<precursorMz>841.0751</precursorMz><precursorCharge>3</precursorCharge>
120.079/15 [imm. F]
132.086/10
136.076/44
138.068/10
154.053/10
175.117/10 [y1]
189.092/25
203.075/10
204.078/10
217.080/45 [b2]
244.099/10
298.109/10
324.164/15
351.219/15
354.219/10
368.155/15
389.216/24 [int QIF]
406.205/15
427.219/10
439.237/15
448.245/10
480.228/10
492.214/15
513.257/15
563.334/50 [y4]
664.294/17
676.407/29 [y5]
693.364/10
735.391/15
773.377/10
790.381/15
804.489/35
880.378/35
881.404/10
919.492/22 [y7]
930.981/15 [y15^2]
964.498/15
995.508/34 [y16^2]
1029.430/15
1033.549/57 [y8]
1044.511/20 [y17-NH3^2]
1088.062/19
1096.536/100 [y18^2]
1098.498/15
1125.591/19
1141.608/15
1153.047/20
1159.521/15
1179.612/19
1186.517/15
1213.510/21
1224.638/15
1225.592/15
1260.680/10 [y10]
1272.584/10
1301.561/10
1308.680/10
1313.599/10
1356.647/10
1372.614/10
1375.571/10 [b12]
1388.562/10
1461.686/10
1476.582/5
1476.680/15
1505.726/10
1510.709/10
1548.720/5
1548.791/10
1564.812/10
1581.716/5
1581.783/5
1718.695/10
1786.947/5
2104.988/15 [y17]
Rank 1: SEISDEGVRC[Carbamidomethyl]QNLNDQIFQIR (confidence 99%)
Modifications: carbamidomethylation on C10
Formula: C104H169N33O38S
Calculated monoisotopic mass: 2520.2027 Da
Precursor mass error: +0.3 ppm
Share of listed intensity explained: 36%
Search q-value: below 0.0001
Precursor neutral mass: 2520.203 Da
Stretches of unproven order: S1-E2, G7-Q11, D15-Q16, F18-I20

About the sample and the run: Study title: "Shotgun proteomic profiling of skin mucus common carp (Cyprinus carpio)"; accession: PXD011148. Organism of origin: Cyprinus carpio. Sample details: material: skin mucus; treatment: non-exposed control; group: non-exposed control. Protease: trypsin. For these measurements the instrument was TripleTOF 5600.